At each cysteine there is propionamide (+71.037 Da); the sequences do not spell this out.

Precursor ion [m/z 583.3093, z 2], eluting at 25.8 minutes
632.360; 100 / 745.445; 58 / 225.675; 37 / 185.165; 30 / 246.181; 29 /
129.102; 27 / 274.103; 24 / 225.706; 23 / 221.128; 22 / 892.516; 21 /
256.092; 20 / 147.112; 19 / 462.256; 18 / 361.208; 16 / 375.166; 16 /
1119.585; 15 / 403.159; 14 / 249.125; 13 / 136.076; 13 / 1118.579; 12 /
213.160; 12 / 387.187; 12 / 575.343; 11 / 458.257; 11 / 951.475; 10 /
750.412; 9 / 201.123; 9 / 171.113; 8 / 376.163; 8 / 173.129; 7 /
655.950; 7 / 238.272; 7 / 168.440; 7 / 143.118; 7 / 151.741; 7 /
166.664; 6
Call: GDTFLGITDVK
P(correct): 99%
PTMs: none
Formula: C52H84N12O18
Calculated monoisotopic mass: 1164.6027 Da
Mass error: +1.2 ppm
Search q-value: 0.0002
Measured neutral mass: 1164.604 Da
Residues whose order the peaks leave open: G1-T3
Identified fragments:
y(1)-H2O 129.102
internal LG-CO 143.118
y(1) 147.112
internal LG 171.113
internal TF-CO 221.128
y(2) 246.181
internal TF 249.125
b(3)-H2O 256.092
b(3) 274.103
y(3) 361.208
internal GITD 387.187
b(4)-H2O 403.159
y(4) 462.256
y(5) 575.343
y(6) 632.360
y(7) 745.445
y(8) 892.516

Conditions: Digest: trypsin. Spectra from Orbitrap Exploris 240, fragmentation method HCD.